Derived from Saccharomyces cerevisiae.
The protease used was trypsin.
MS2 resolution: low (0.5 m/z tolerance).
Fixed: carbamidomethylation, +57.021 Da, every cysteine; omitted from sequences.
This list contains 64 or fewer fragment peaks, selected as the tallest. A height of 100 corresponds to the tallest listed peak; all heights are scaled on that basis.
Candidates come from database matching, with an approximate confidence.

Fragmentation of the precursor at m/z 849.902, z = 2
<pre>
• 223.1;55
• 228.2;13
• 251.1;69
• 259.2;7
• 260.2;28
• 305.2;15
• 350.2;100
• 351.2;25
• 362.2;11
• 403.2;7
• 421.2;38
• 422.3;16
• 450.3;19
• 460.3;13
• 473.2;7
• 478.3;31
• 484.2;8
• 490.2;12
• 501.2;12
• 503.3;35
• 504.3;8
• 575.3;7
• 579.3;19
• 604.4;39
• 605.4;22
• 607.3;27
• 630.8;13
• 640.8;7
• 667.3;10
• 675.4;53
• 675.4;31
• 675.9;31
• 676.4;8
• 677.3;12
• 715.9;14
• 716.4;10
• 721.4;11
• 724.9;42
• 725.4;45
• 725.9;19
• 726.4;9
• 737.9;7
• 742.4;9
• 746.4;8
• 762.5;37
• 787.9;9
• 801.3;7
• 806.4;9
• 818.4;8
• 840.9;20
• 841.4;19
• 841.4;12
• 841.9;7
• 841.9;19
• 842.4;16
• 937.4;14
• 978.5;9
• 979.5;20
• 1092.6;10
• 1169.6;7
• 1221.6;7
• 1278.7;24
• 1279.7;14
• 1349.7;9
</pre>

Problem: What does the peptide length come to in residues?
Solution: Residues: 16.

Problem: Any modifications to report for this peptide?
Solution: No modification to report.

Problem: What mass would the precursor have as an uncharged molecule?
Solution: 1697.789 Da [(m/z − 1.00728) × 2].

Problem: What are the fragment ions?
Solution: 260.2: y2 +LK, 503.3: y4 +GW, 604.4: y5 +T, 675.4: y6 +A, 762.5: y7 +S, 978.5: y9 +ES, 490.2: y9^2+, 1092.6: y10 +N, 1221.6: y11 +E, 1278.7: y12 +G, 1349.7: y13 +A, 724.9: y14^2+ +V, 806.4: y15^2+ +Y, 251.1: b2 +SY, 350.2: b3 +V, 421.2: b4 +A, 478.3: b5 +G, 607.3: b6 +E, 721.4: b7 +N, 937.4: b9 +ES, 630.8: y12-18^2+, 403.2: b4-18, 460.3: b5-18, 223.1: a2, 450.3: a5, 579.3: a6, 840.9: p-18^2+, 351.2: b3 iso1, 504.3: y4 iso1, 1279.7: y12 iso1

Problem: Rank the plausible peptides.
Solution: SYVAGENESSATGWLK
Probability correct: 0.99

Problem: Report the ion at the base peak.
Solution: The annotation at m/z 350.2 is b3, which stands for the first 3 residues (SYV), charge 1+.

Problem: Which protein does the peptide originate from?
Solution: Alpha-1,3/1,6-mannosyltransferase ALG2 (ALG2, P43636), residues 365 to 380.

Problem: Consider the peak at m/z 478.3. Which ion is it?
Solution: m/z 478.3 is assigned as b5, that is, the first 5 residues (SYVAG), charge 1+.